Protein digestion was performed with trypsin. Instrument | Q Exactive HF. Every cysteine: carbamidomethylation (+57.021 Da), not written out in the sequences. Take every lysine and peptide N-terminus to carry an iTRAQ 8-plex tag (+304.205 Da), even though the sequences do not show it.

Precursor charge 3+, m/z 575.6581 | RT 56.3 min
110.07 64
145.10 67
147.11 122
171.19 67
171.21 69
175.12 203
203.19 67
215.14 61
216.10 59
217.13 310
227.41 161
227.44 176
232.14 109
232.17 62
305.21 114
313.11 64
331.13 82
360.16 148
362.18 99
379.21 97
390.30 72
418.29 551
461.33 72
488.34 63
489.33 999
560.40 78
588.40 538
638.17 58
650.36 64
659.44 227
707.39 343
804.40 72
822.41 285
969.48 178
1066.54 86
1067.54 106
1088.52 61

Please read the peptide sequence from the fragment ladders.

The precursor has m/z 575.6581 and charge 3+, which gives a neutral mass of 1723.952 Da.

From the C-terminus, the y series, with water plus one proton (19.018) as its origin:
y1 175.12: +156.10 = R
y2 232.14: +57.02 = G
y3 379.21: +147.07 = F
y(n) 650.36: +271.15 = a gap that this step does not resolve
y(n) 707.39: +57.03 = G
y(n) 822.41: +115.02 = a mass that would fit D
y(n) 969.48: +147.07 = F
y(n) 1066.54: +97.06 = P
Step from the last y ion to MH+: 658.42 = a gap that this step does not resolve

b ladder (N-terminus first), start = proton (1.007):
b1 418.29: +417.28 = L/I with the terminal +304.21
b2 489.33: +71.04 = A
b3 588.40: +99.07 = V
b4 659.44: +71.04 = A

Sequence with mass gaps: LAVAPF[gap 115.02]G[gap 271.15]FGR. L = Leu or Ile.

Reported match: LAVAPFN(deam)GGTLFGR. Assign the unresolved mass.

N(deam) accounts for the 115.02 gap (calc. 115.027).
GTL accounts for the 271.15 gap (calc. 271.153).
Whole peptide: calculated 1723.956 Da, measured 1723.952.

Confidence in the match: 99%
Annotated peaks: b2 (489.33) | b1 (418.29) | b3 (588.40) | y7 (707.39) | y8 (822.41) | b4 (659.44) | y1 (175.12) | y9 (969.48) | y2 (232.14) | y10 M+1 (1067.54) | y3-NH3 (362.18) | y3 (379.21) | y10 (1066.54) | int. N(deam)GGT (331.13) | a3 (560.40) | a1 (390.30) | y8-H2O (804.40) | y6 (650.36) | int. TL (215.14) | int. GGT (216.10)